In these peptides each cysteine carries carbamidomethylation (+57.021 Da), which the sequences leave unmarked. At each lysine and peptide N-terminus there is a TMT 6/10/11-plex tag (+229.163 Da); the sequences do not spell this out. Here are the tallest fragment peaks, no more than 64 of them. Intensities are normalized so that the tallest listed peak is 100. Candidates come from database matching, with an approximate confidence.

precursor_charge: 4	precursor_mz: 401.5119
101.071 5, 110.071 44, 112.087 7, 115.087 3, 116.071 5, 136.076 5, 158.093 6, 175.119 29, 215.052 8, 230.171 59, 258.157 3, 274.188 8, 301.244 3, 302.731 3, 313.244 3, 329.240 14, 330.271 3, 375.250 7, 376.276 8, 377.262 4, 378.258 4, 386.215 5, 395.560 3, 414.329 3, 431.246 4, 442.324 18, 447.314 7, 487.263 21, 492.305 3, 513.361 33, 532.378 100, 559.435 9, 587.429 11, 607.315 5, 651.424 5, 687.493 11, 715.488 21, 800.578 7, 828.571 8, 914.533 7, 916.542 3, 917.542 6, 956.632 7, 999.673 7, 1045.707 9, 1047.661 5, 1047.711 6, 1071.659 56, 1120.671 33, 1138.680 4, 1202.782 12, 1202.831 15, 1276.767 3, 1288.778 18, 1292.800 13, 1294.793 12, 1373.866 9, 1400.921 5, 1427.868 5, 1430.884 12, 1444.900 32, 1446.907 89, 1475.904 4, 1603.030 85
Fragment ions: 101.071 = immonium Q, 112.087 = immonium R-NH3, 158.093 = y1-NH3, 175.119 = y1, 230.171 = tag ion, 532.378 = y2, 559.435 = a1, 587.429 = b1, 687.493 = a2, 715.488 = b2, 800.578 = a3, 828.571 = b3, 956.632 = b4, 1071.659 = b5, 1603.030 = parent
Sequences that fit:
1. KQLQDKR: high
Theoretical neutral mass: 1602.0186 Da; Bond coverage: 6 of 6; Species: Homo sapiens; Neutral mass: 1602.018 Da; Order taken from the database: none

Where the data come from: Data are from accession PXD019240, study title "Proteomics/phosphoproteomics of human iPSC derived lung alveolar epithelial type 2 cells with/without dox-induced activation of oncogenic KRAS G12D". organism=Homo sapiens. Sample details: strain: iPSC line with NKX2-1 GFP and SFTPC tdTomato reporters; material: iPSC-derived alveolar epithelial type 2 cells; genotype: doxycycline-inducible KRAS G12D in AAVS1; extract: whole proteome; tmt mix: doxycycline vs vehicle. Proteolysis: trypsin. Instrument of acquisition: Q Exactive HF-X. The peak lists were processed by MaxQuant, which moves fragments of known charge to their 1+ m/z.